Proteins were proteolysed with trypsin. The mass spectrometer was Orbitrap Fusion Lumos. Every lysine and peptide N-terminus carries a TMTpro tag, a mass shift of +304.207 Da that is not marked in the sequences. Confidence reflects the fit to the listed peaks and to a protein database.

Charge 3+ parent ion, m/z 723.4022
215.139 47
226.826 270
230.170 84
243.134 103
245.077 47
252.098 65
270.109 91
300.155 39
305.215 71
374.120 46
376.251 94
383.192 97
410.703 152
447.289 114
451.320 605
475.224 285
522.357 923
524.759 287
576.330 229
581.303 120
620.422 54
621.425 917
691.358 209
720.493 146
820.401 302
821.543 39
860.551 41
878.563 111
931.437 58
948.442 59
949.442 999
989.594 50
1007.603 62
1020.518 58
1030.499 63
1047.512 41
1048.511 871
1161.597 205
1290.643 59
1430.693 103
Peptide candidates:
* AAEN[Deamidated]EEVIEGTVVAK (0.99)
Modifications: deamidation on N4; Mass error: -1.0 ppm; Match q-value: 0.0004; Organism: Bdellovibrio bacteriovorus
Fragment ions: 451.320 y1+, 522.357 y2+, 621.425 y3+, 720.493 y4+, 821.543 y5+, 878.563 y6+, 1007.603 y7+, 376.251 b1+, 447.289 b2+, 576.330 b3+, 691.358 b4+, 820.401 b5+, 949.442 b6+, 1048.511 b7+, 1161.597 b8+, 1290.643 b9+, 860.551 y6-H2O+, 989.594 y7-H2O+, 931.437 b6-H2O+, 1030.499 b7-H2O+, 1430.693 b11-H2O+, 1020.518 a7+, 215.139 internal IE-CO, 243.134 internal IE, 245.077 internal EN[Deamidated], 300.155 internal IEG, 374.120 internal EN[Deamidated]E, 305.215 cleaved tag